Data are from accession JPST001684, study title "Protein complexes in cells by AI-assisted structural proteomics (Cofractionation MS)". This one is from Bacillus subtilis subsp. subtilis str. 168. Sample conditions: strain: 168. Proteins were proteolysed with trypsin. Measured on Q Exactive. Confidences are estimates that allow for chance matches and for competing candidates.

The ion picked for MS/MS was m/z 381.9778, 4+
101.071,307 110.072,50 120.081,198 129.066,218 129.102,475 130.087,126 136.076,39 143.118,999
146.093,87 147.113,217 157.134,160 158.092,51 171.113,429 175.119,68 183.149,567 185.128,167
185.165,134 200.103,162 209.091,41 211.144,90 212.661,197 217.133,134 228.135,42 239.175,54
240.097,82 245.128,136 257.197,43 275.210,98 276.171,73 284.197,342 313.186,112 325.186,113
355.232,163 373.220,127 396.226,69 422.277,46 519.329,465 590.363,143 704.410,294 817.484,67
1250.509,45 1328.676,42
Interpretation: AVIAQQPINAPFKK (high)
Modifications: none
Molecular formula: C71H117N19O18
Monoisotopic mass: 1523.8824 Da
Error: -0.2 ppm
Intensity explained: 85%
Cleavages seen: 10 of 13
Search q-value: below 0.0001
Protein's organism: Bacillus subtilis
Measured neutral mass: 1523.882 Da
Residues the ladder does not order: A1-V2, Q5-P7
Fragment annotation: 147.113 y1+ | 275.210 y2+ | 422.277 y3+ | 519.329 y4+ | 590.363 y5+ | 704.410 y6+ | 817.484 y7+ | 171.113 b2+ | 284.197 b3+ | 355.232 b4+ | 129.102 y1-H2O+ | 130.087 y1-NH3+ | 257.197 y2-H2O+ | 143.118 a2+ | 157.134 int IA-CO | 183.149 int PI-CO | 185.128 int IA | 200.103 int AQ | 211.144 int PI | 217.133 int PF-CO | 228.135 int IN | 245.128 int PF | 276.171 int FK | 313.186 int IAQ | 325.186 int PIN | 373.220 int PFK | 396.226 int PINA | 101.071 imm Q | 120.081 imm F